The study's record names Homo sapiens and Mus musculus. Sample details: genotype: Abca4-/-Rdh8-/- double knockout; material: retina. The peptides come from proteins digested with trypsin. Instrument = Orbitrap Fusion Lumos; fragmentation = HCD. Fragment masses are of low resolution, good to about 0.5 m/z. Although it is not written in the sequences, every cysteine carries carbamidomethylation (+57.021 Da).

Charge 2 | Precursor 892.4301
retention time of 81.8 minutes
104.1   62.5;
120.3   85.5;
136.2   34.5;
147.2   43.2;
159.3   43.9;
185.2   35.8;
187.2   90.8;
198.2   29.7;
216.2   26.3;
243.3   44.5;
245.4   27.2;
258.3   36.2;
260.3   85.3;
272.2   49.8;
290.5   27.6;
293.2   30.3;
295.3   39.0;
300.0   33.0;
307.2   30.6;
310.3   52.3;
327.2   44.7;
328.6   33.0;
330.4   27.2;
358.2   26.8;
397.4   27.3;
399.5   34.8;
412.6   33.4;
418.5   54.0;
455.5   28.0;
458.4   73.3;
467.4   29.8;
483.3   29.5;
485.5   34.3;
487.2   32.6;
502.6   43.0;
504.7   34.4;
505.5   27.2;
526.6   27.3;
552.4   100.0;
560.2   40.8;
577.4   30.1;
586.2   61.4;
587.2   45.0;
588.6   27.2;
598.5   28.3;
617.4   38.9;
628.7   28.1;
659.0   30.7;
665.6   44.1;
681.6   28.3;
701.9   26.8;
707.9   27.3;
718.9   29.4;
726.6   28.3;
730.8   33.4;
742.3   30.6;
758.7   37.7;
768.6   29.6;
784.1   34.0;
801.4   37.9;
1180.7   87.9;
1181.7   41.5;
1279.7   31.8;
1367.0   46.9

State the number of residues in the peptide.
15 residues long.

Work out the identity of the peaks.
mz,ion
552.4,y4
1180.7,y9
104.1,M immonium
418.5,b4
310.3,y2
272.2,b3-H2O
1367.0,y11
665.6,y5
147.2,y1
1181.7,y9 iso1
136.2,Y immonium
1279.7,y10
290.5,b3

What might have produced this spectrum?
SAMQSVVDDWIELYK
Match confidence: very strong, 99%